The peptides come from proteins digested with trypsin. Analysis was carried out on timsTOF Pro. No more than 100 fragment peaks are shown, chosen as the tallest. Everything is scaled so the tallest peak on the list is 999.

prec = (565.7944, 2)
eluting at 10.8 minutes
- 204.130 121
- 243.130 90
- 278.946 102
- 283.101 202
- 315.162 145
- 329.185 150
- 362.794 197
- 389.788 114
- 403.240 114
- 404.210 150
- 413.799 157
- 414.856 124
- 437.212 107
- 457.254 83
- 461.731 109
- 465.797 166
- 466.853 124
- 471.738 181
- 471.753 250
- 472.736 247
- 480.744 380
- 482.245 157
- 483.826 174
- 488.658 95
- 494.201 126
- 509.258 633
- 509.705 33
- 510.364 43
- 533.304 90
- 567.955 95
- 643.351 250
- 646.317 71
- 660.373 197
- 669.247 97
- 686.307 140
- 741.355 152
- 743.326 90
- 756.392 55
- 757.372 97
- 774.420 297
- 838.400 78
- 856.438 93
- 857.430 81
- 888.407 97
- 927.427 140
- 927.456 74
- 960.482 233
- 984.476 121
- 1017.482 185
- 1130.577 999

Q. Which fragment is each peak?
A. y2 +GK 204.130, y4 +EA 404.210, y7 +GAK 660.373, y8 +N 774.420, y10 +GE 960.482, y10^2 480.744, y11 +G 1017.482, y11^2 509.258, b10 927.456, b11 +G 984.476, y7-NH3 643.351, y8-H2O 756.392, y8-NH3 757.372, y10-H2O^2 471.738, b9-H2O 838.400, internal-AKE 329.185

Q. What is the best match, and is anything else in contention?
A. LGGENGAKEAGK, probability 0.99

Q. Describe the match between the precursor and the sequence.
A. That is an error of +1.3 ppm, since the calculated m/z is 565.7937.

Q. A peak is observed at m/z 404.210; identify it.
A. It is y4 at m/z 404.210: the last 4 residues (EAGK), charge 1+.

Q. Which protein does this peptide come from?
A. Ribosome-binding ATPase YchF (ychF, A0A0H3C709), residues 333 to 344.